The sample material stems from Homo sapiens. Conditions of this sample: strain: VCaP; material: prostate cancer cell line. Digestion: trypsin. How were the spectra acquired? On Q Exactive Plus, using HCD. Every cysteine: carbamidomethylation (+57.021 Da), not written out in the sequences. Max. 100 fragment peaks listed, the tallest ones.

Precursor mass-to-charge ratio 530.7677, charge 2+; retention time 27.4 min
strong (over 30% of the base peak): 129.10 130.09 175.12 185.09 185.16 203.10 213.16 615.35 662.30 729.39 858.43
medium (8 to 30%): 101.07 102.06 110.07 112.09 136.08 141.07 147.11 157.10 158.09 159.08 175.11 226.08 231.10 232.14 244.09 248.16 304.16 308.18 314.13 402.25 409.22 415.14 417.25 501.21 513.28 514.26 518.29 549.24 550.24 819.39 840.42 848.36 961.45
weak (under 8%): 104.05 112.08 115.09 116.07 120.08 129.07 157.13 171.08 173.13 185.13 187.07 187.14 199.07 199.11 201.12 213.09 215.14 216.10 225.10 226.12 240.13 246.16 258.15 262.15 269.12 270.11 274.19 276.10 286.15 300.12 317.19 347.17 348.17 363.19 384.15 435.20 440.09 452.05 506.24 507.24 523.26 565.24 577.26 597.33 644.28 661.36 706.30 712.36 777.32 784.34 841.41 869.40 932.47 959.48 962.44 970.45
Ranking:
- TTENPTLER | very high, 99%
Modified residues: none
Precursor error: +1.1 ppm
Matched intensity: 39%
Bond coverage: 8 of 8
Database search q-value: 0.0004
Protein: Zinc finger FYVE domain-containing protein 26 (ZFYVE26, Q68DK2)
Location: 1278-1286
Precursor neutral mass: 1059.521 Da
Interpreted peaks: 102.06 [E immonium]; 112.09 [R-NH3 immonium]; 158.09 [y1-NH3+]; 175.11 [a2+]; 175.12 [y1+]; 185.09 [b2-H2O+]; 203.10 [b2+]; 286.15 [y2-H2O+]; 304.16 [y2+]; 308.18 [y5++]; 314.13 [b3-H2O+]; 417.25 [y3+]; 518.29 [y4+]; 597.33 [y5-H2O+]; 615.35 [y5+]; 644.28 [b6+]; 712.36 [y6-NH3+]; 729.39 [y6+]; 840.42 [y7-H2O+]; 858.43 [y7+]; 959.48 [y8+]
Likely interfering peptide: VLADPSDDTK/2 at m/z 530.76, with 147.11 [y1+]; 213.16 [b2+]; 248.16 [y2+]; 363.19 [y3+]; 662.30 [y6+]; 777.32 [y7+]; 848.36 [y8+]; 961.45 [y9+]